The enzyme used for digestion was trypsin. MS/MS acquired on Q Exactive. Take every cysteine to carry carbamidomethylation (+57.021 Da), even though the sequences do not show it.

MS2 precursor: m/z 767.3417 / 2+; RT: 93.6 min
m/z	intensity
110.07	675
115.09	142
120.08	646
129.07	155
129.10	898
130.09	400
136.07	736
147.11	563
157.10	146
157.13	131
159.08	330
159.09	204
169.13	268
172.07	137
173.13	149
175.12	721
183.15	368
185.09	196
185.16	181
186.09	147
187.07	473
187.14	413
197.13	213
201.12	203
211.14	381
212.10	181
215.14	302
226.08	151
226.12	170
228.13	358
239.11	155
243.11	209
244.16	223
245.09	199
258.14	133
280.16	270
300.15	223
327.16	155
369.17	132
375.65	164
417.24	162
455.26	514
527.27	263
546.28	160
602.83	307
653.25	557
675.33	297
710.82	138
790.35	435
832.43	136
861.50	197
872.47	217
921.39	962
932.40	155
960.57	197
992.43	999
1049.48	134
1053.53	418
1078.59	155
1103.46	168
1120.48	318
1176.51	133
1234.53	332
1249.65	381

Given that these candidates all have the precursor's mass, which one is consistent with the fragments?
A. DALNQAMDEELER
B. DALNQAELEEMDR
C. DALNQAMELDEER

A; DALNQAMDEELER.

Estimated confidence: 0.90
Peak identities: a2 at 159.08, y1 at 175.12, b2 at 187.07, b3 at 300.15, y3 at 417.24, y4 at 546.28, y5 at 675.33, y6 at 790.35, y7 at 921.39, y8 at 992.43, y9-NH3 at 1103.46, y9 at 1120.48, y10 at 1234.53